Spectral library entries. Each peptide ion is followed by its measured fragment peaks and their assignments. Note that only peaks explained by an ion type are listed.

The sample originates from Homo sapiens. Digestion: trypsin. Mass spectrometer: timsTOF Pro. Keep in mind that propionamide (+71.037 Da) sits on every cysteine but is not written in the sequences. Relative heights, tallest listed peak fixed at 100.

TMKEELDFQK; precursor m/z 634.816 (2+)
    258.149 20% "y2-NH3+"
    260.144 8% "internal MK"
    275.169 6% "y2+"
    472.219 8% "b4-H2O+"
    490.235 23% "b4+"
    500.269 6% "internal KEEL"
    510.257 25% "y8-NH3++"
    518.772 82% "y8++"
    537.267 30% "y4+"
    575.779 11% "y9-NH3++"
    584.290 33% "y9++"
    619.278 13% "b5+"
    650.348 31% "y5+"
    715.339 6% "b6-NH3+"
    762.375 18% "y6-NH3+"
    779.396 67% "y6+"
    847.389 44% "b7+"
    890.425 11% "y7-H2O+"
    908.439 100% "y7+"
    976.447 8% "b8-H2O+"
    994.451 19% "b8+"
    1019.514 10% "y8-NH3+"
    1036.533 70% "y8+"
Match probability: 0.99

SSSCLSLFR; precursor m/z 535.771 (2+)
    322.190 5% "y2+"
    418.135 6% "b4-H2O+"
    435.271 15% "y3+"
    505.268 7% "y4-NH3+"
    522.305 100% "y4+"
    617.378 9% "y5-H2O+"
    618.364 4% "y5-NH3+"
    635.385 99% "y5+"
    809.433 48% "y6+"
    896.465 56% "y7+"
    965.477 4% "y8-H2O+"
    983.500 6% "y8+"
Match probability: 0.99

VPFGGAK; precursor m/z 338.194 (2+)
    205.100 1% "internal FG"
    245.127 2% "internal PF"
    275.176 7% "y3+"
    288.657 3% "y6++"
    302.151 11% "internal PFG"
    332.194 44% "y4+"
    359.172 8% "internal PFGG"
    401.221 2% "b4+"
    430.212 13% "internal PFGGA"
    462.242 3% "y5-NH3+"
    479.263 100% "y5+"
    559.282 3% "y6-NH3+"
    576.315 33% "y6+"
Match probability: 0.90